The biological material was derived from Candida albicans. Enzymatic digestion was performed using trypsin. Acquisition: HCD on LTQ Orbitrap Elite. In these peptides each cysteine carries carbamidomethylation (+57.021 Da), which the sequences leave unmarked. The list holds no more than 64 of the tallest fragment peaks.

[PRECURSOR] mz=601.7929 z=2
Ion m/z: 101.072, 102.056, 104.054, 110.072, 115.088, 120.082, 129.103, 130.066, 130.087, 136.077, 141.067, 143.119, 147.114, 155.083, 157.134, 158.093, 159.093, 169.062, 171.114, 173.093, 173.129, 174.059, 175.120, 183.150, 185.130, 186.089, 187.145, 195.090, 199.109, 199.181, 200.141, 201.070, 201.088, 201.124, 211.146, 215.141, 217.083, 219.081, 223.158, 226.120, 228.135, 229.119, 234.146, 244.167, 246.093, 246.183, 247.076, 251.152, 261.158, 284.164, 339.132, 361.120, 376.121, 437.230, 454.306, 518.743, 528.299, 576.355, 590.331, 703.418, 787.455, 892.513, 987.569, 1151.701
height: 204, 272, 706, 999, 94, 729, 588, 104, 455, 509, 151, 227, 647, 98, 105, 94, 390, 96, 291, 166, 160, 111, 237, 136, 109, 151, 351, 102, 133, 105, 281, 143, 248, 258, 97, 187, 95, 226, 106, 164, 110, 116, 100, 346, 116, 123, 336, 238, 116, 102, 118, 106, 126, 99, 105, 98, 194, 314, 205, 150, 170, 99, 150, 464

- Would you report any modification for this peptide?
  No modification to report.

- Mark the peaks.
  y1 +K = 147.114, y4 +HLM = 528.299, b2 +MD = 247.076, b3 +E = 376.121, y1-H2O = 129.103, y1-NH3 = 130.087, a2 = 219.081, int. WIH = 437.230, E immonium = 102.056, M immonium = 104.054, H immonium = 110.072, W immonium = 159.093

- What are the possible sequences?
  MDEWIHLMK
Assignment confidence: highly likely

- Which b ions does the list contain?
  b2 and b3.

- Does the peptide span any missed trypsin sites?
  Zero missed sites.

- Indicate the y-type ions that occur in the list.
  y1 and y4.